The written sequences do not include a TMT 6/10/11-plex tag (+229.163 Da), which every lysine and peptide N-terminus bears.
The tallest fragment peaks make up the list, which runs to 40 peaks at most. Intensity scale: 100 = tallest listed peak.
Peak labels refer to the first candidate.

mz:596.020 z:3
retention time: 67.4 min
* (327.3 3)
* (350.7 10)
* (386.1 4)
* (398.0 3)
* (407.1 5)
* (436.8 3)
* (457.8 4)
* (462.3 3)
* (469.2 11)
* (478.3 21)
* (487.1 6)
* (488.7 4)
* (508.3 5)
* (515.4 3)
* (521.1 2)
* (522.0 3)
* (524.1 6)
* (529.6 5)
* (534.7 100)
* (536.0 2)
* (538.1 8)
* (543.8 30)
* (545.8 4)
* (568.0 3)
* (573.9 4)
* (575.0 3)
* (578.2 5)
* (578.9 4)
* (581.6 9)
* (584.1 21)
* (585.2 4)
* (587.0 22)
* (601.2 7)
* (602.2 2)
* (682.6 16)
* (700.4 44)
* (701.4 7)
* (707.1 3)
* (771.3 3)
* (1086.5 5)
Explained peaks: 601.2 y3 +E[-18.0106]NK, 700.4 y4 +V, 350.7 y4^2, 407.1 y5^2 +L, 457.8 y6^2 +T, 508.3 y7^2 +T, 771.3 b6, 386.1 b6^2, 436.8 b7^2 +T, 487.1 b8^2 +T, 1086.5 b9 +L, 543.8 b9^2, 478.3 b8-18^2, 534.7 b9-18^2, 584.1 y3-17 or b10-18^2, 602.2 y3 13C, 701.4 y4 13C
Interpretation: AGVNTVTTLVE[-18.0106]NK
Confidence: doubtful
Neutral mass: 1785.038 Da

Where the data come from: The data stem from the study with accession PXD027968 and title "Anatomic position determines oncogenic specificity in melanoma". The sample material stems from Homo sapiens. Recorded for this sample: strain: WM3918; material: melanoma cells; genotype: CRKL overexpression; extract: anti-V5 immunoprecipitation; multiplexed groups: V5-tagged CRKL bait (6 replicates) and untagged CRKL control (5 replicates). Proteolysis: trypsin. Fragmentation by CID; spectra measured on Orbitrap Fusion Lumos. Expect fragment mass errors of up to 0.5 m/z.